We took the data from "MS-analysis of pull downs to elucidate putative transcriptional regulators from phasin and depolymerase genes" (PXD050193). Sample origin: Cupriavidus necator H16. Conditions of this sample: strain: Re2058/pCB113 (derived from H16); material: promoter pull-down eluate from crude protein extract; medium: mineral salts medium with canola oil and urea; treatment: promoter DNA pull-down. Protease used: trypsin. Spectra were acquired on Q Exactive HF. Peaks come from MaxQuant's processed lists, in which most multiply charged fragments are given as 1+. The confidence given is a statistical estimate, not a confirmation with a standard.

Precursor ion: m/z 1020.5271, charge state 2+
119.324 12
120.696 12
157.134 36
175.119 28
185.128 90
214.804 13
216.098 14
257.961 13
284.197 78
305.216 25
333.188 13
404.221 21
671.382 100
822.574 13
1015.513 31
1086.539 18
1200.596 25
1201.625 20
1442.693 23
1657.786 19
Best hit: ALVVNTGNANAGTGEPGLASAR (high)
Modifications: none; Monoisotopic mass: 2039.0396 Da; Share of listed intensity explained: 79%; Bond coverage: 10 of 21; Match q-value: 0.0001; From protein: Arginine biosynthesis bifunctional protein ArgJ (argJ, Q0K6N4); Neutral mass: 2039.040 Da
Assigned peaks:
y(1)	175.119
y(3)	333.188
y(4)	404.221
y(7)	671.382
y(11)	1015.513
y(13)	1200.596
y(16)	1442.693
y(18)	1657.786
b(2)	185.128
b(3)	284.197
a(2)	157.134
internal NT	216.098